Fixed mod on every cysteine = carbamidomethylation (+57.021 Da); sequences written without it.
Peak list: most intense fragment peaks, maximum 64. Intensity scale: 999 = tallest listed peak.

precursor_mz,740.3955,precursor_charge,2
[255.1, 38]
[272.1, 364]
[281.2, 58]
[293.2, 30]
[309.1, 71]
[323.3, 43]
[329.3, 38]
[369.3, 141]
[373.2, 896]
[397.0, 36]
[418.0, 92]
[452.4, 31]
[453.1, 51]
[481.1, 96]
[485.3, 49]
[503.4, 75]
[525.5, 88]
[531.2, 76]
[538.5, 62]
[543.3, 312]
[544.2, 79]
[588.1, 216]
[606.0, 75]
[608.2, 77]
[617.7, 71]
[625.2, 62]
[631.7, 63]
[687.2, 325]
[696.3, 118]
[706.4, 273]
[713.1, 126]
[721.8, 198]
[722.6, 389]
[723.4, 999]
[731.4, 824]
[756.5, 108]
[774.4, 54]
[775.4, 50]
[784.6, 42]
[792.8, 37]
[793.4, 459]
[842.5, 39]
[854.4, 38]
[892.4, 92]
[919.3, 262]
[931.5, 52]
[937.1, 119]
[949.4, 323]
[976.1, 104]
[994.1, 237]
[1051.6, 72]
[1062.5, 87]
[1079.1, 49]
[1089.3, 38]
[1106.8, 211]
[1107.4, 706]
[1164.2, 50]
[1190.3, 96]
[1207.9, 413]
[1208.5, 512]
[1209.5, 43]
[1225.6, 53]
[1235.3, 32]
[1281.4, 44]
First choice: [Delta:H(2)C(2)]-LDYLGVSYGLTPR (0.90)
Calculated monoisotopic mass: 1478.7769 Da
Matched intensity: 58%
Cleavages seen: 9 of 12
Protein match: RNA cytidine acetyltransferase (NAT10, Q9H0A0)
Position in protein: 706-718
Measured neutral mass: 1478.776 Da
Assigned peaks: y2 at 272.1; y3 at 373.2; b3 at 418.0; a4 at 503.4; b4 at 531.2; y5 at 543.3; y5 isotope at 544.2; b5 at 588.1; b6 at 687.2; y6 at 706.4; prec-H2O^2+ at 731.4; b7-H2O at 756.5; b7 at 774.4; y7 at 793.4; y8 at 892.4; b8-H2O at 919.3; y9-H2O at 931.5; y9 at 949.4; y10 at 1062.5; b10-H2O at 1089.3; b10 at 1107.4; b11 at 1208.5; b11 isotope at 1209.5; y11 at 1225.6

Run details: Origin (species): Homo sapiens. The sample: strain: MCF-7; material: cells; extract: immunoprecipitate, in-gel trypsin digest. The sample was digested using trypsin. Low-resolution MS/MS; allow 0.5 m/z on fragment masses.